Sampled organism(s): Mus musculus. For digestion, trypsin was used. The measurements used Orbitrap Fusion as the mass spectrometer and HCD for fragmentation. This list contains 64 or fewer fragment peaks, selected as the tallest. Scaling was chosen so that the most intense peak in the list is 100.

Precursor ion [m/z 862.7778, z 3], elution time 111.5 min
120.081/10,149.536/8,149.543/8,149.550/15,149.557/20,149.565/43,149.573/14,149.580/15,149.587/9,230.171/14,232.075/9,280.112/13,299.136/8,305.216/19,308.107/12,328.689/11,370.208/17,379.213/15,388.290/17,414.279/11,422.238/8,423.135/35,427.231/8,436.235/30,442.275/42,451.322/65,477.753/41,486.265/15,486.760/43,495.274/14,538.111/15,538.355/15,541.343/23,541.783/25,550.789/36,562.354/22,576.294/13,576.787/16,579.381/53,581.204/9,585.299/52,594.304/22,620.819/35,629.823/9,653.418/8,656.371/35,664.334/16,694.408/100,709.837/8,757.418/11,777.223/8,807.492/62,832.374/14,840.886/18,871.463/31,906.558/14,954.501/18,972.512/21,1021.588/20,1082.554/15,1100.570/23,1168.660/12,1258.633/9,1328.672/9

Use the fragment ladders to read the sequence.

Given a precursor m/z of 862.7778 and a charge of 3+, the neutral mass equals 2585.312 Da.

y series from the C-terminal end, starting value H2O + H+ (19.018):
y1 451.322: +432.304 = K(+304.21)
y2 579.381: +128.059 = Q
y3 694.408: +115.027 = D
y4 807.492: +113.084 = L/I
y5 906.558: +99.066 = V
y6 1021.588: +115.030 = D
y7 1168.660: +147.072 = F
Delta (MH+ - last y): 1417.66 = a gap, left open

b ladder as read from the N-terminus, with a proton (1.007) as the base:
b1 442.275: +441.268 = H with the terminal +304.21
b2 541.343: +99.068 = V
b3 656.371: +115.028 = D
b4 757.418: +101.047 = T
b5 871.463: +114.045 = N
b6 972.512: +101.049 = T
b7 1100.570: +128.058 = Q
b9 1258.633: +158.063 = possibly A + S, or G + T (order not shown)

Given the precursor mass, the b ion at 1258.633 and the y ion at 1168.660 break bonds that are 160.03 apart: C(+57.02)

So far the sequence reads (+304.21)-HVDTNTQ<gap 158.063>C(+57.02)FDVLDQK(+304.21), with masses in place of the unread parts. L = Leu or Ile.

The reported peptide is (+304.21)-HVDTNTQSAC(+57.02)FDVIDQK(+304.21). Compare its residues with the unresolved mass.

158.063 Da is SA, whose residues add up to 158.069.
Its calculated mass is 2585.304 Da, and the precursor gives 2585.312.

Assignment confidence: confident
Ions assigned: 120.081: imm(F), 232.075: int AC(+57.02), 280.112: int C(+57.02)F-CO, 305.216: tag ion, 308.107: int C(+57.02)F, 328.689: b(3) 2+, 370.208: b(4)-H2O 2+, 379.213: b(4) 2+, 414.279: a(1), 423.135: int C(+57.02)FD, 427.231: b(5)-H2O 2+, 436.235: b(5) 2+, 442.275: b(1), 451.322: y(1), 477.753: b(6)-H2O 2+, 486.760: b(6) 2+, 541.343: b(2), 541.783: b(7)-H2O 2+, 550.789: b(7) 2+, 562.354: y(2)-NH3, 579.381: y(2), 585.299: b(8)-H2O 2+, 594.304: b(8) 2+, 620.819: b(9)-H2O 2+, 629.823: b(9) 2+, 656.371: b(3), 694.408: y(3), 709.837: b(10) 2+, 757.418: b(4), 807.492: y(4), 832.374: b(12)-NH3 2+, 840.886: b(12) 2+, 871.463: b(5), 906.558: y(5), 954.501: b(6)-H2O, 972.512: b(6), 1021.588: y(6), 1082.554: b(7)-H2O, 1100.570: b(7), 1168.660: y(7), 1258.633: b(9)